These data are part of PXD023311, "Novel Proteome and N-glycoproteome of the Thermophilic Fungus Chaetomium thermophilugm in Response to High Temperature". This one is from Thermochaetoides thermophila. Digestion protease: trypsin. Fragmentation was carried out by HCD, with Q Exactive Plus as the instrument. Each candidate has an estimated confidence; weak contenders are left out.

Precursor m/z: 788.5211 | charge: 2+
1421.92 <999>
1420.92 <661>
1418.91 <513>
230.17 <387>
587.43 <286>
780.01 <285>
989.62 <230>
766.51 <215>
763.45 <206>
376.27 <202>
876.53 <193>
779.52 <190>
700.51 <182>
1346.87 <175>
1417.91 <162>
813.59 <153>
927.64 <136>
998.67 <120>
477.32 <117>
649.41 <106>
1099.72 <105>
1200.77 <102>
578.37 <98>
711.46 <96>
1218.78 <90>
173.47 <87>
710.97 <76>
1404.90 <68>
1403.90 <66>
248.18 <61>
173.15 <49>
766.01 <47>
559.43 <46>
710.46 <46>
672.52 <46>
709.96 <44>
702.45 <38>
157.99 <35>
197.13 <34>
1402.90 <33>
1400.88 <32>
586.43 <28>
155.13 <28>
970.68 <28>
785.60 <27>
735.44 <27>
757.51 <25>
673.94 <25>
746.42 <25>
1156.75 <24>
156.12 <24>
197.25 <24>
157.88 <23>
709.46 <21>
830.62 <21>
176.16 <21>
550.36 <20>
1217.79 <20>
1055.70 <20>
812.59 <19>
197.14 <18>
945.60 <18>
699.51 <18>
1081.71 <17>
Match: (+229.16)-K(+229.16)LINATTK(+229.16) - 99%
PTMs: a TMT 6/10/11-plex tag on the N-terminus, a TMT 6/10/11-plex tag on K1 and a TMT 6/10/11-plex tag on K8
Formula: C63[13C]12H133N14[15N]3O18
Precursor error: -3.3 ppm
Intensity explained: 45%
Cleavages seen: 7 of 7
Precursor neutral mass: 1575.028 Da
Order not shown by the fragments: none
Matched peaks: y1 at 376.27; y2 at 477.32; y3 at 578.37; y4 at 649.41; y5 at 763.45; y6 at 876.53; y7 at 989.62; b1 at 587.43; b2 at 700.51; b3 at 813.59; b4 at 927.64; b5 at 998.67; b6 at 1099.72; b6 2+ at 550.36; b7 at 1200.77; y5-NH3 at 746.42; b6-H2O at 1081.71; a1 at 559.43; a2 at 672.52; a3 at 785.60; a5 at 970.68; prec-H2O 2+ at 779.52; prec-NH3 2+ at 780.01; cleaved tag at 230.17